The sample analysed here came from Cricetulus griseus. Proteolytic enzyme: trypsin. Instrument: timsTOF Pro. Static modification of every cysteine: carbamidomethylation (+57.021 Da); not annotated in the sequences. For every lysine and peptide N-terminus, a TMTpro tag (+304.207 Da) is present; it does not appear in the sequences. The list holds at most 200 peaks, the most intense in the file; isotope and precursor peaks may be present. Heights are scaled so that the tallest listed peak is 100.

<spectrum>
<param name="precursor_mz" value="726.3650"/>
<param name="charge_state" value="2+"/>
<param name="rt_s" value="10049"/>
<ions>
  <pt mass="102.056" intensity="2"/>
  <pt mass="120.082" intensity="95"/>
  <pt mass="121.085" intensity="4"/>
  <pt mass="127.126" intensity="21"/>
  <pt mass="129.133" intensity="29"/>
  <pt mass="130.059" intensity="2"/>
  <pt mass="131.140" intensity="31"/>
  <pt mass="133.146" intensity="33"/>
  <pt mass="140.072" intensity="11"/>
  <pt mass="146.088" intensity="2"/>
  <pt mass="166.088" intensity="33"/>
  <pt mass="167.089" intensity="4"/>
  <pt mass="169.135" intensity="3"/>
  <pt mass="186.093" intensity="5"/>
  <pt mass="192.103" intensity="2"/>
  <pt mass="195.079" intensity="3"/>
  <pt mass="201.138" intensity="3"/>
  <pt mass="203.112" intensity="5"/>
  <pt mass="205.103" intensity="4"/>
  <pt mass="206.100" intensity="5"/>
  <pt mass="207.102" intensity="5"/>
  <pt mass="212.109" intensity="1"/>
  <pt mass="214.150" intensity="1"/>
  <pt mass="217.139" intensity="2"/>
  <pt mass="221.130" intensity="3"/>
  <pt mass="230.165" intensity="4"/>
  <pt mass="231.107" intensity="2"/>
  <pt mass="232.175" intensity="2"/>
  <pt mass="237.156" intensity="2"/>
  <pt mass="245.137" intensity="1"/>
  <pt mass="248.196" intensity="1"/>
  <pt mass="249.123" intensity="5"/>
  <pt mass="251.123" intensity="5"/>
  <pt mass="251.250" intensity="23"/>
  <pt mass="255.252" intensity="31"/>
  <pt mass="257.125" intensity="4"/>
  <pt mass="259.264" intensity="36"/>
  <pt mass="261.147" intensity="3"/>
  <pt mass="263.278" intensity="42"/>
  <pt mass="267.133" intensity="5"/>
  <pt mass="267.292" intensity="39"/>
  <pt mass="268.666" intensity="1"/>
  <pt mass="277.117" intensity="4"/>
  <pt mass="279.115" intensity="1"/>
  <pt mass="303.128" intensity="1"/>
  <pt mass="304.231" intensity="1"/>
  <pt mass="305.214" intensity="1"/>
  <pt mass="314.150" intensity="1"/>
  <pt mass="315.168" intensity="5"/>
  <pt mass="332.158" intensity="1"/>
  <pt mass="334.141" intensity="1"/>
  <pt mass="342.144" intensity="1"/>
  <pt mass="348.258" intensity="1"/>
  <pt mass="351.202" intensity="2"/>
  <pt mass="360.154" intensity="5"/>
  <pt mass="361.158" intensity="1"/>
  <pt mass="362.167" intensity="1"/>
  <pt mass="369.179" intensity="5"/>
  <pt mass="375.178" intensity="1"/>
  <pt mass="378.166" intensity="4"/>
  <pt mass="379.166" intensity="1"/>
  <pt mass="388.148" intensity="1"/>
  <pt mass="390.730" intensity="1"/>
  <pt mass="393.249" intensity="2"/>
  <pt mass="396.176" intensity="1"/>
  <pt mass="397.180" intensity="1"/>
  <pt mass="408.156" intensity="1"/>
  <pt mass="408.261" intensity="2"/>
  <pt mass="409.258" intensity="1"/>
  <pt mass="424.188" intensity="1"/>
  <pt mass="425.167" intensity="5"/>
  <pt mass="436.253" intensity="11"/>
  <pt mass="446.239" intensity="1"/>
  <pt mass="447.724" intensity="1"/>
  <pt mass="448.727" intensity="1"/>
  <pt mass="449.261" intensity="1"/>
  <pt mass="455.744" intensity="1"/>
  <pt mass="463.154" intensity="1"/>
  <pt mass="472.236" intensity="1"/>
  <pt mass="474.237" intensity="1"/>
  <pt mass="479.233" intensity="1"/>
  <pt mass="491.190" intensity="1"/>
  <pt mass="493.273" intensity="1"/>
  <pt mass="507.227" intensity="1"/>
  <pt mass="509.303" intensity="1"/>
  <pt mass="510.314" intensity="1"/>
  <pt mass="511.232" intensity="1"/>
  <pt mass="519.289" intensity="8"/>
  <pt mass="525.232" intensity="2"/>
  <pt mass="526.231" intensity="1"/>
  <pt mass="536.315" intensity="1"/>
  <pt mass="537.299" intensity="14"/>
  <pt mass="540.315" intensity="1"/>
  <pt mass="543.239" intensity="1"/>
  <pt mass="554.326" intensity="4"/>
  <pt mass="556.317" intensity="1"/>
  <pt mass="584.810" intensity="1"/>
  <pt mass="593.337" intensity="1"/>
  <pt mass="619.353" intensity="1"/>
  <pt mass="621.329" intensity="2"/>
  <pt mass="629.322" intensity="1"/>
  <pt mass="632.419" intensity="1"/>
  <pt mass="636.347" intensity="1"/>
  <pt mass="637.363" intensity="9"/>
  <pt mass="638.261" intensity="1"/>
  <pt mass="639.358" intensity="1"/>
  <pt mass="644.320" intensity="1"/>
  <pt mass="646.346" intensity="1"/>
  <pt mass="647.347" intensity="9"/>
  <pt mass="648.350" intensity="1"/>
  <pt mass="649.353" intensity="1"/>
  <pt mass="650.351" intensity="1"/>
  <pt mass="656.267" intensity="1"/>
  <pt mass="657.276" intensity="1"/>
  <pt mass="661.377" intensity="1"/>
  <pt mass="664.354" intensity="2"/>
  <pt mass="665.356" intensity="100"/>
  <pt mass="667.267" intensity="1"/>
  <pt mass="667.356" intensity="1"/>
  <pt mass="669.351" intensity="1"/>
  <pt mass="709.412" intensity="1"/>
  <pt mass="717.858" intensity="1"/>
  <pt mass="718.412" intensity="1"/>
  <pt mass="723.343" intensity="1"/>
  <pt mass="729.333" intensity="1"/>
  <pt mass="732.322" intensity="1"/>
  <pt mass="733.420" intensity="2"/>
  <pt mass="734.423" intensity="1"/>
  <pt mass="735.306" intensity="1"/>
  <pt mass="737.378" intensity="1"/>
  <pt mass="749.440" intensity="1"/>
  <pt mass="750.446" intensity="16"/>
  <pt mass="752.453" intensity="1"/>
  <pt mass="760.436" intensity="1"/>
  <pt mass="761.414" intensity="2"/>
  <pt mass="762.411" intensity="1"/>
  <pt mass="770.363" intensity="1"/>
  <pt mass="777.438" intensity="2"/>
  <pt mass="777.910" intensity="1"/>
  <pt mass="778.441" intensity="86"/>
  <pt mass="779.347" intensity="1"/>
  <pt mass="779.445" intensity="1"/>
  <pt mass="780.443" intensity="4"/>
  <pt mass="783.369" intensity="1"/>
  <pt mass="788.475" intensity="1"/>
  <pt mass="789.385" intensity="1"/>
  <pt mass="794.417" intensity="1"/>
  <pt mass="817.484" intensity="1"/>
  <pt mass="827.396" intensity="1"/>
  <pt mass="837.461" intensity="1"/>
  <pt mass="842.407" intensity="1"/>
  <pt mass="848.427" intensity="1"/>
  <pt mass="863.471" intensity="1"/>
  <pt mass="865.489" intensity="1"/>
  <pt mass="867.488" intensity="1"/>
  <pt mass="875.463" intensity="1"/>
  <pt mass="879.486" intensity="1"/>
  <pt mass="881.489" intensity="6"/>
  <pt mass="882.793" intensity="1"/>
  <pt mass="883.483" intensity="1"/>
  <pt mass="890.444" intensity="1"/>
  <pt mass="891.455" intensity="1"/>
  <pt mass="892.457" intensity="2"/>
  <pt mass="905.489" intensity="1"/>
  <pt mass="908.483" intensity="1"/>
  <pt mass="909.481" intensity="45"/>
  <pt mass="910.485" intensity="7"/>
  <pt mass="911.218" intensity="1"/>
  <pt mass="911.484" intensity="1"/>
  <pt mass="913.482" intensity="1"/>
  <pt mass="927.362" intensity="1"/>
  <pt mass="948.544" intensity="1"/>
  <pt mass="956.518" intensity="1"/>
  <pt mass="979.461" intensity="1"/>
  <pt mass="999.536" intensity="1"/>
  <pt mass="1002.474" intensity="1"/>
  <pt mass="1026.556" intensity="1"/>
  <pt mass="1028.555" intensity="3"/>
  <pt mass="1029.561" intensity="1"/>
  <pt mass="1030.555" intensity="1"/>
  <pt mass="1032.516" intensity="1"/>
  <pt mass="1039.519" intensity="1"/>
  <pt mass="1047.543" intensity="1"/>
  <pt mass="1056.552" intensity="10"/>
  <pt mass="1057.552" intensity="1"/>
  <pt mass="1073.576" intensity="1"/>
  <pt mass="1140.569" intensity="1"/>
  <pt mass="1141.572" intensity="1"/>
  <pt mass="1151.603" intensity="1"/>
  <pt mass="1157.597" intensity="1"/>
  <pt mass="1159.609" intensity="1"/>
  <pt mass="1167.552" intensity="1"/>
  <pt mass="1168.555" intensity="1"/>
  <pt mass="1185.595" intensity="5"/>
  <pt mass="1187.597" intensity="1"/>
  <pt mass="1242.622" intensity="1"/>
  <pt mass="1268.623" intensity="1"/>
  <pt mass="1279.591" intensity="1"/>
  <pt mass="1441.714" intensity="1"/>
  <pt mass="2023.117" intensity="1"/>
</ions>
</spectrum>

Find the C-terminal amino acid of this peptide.
Phenylalanine, written F.

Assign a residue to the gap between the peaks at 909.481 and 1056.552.
Difference 147.071, in line with phenylalanine (F) (residue mass 147.068).

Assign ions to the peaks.
  166.088 y1 +F
  267.133 y2 +T
  396.176 y3 +E
  543.239 y4 +F
  436.253 b1 +M
  537.299 b2 +T
  665.356 b3 +Q
  778.441 b4 +I
  909.481 b5 +M
  1056.552 b6 +F
  1185.595 b7 +E
  249.123 y2-18
  378.166 y3-18
  525.232 y4-18
  656.267 y5-18
  519.289 b2-18
  647.347 b3-18
  760.436 b4-18
  761.414 b4-17
  892.457 b5-17
  1039.519 b6-17
  1268.623 b8-18
  408.261 a1
  509.303 a2
  637.363 a3
  750.446 a4
  881.489 a5
  1028.555 a6
  1157.597 a7
  717.858 precursor-17^2
  277.117 internal FE
  279.115 internal MF
  408.156 internal MFE
  474.237 internal TQIM
  102.056 immonium E
  120.082 immonium F
  305.214 whole tag
  127.126 reporter
  129.133 reporter
  131.140 reporter
  133.146 reporter
  121.085 immonium F+i
  379.166 y3-18+i
  397.180 y3+i
  526.231 y4-18+i
  648.350 b3-18+i
  649.353 b3-18+2i
  650.351 b3-18+3i
  762.411 b4-17+i
  779.445 b4+i
  910.485 b5+i
  911.484 b5+2i
  1029.561 a6+i
  1057.552 b6+i

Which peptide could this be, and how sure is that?
MTQIMFETF (99%)

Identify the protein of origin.
Actin, cytoplasmic 1 (ACTB, P48975), residues 119 to 127 (shared; other genes: 13).

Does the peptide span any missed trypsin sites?
There are none.